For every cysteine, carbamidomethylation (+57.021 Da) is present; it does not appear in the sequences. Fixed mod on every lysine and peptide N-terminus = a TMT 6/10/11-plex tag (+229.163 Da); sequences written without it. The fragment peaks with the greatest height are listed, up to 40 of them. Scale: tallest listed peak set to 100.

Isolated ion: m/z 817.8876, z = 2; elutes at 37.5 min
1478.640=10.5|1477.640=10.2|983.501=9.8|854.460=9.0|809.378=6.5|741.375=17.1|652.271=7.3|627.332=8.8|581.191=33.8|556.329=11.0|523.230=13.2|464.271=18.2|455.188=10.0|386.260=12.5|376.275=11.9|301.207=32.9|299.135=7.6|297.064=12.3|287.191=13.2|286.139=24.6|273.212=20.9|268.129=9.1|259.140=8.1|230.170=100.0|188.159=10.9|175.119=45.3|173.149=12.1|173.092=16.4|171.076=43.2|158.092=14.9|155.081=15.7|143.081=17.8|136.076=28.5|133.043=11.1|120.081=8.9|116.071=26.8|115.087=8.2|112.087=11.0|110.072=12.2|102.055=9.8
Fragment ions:
y1 +R: 175.119
y4 +SCT: 523.230
y5 +E: 652.271
b1 +A: 301.207
b2 +Y: 464.271
b3 +Y: 627.332
b4 +N: 741.375
b5 +L: 854.460
b6 +E: 983.501
y1-NH3: 158.092
y2-NH3: 259.140
a1: 273.212
parent-NH3++: 809.378
immonium E: 102.055
immonium R-NH3: 112.087
immonium C(cam): 133.043
immonium Y: 136.076
tag ion: 230.170
First choice: AYYNLEESCTR
How sure: firm
Modifications: only the fixed ones; Molecular formula: C67[13C]4H108N17[15N]O24S; Calculated monoisotopic mass: 1633.7609 Da; Explained intensity: 52%; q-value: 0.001; Source protein: Complement C3 (C3, P01024); Protein positions: 1481-1491; Measured neutral mass: 1633.761 Da; Peptide ends: one end was not made by the enzyme

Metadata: In terms of species, the sample is from Homo sapiens. The sample: run type: fraction series; material: corneal stroma tissue (surgical lenticule); clinical group: myopia; tmt channels: low myopia (3 pools) and high myopia (3 pools); fraction: fraction 2. The sample was digested using trypsin. Recorded with HCD fragmentation (instrument: Q Exactive).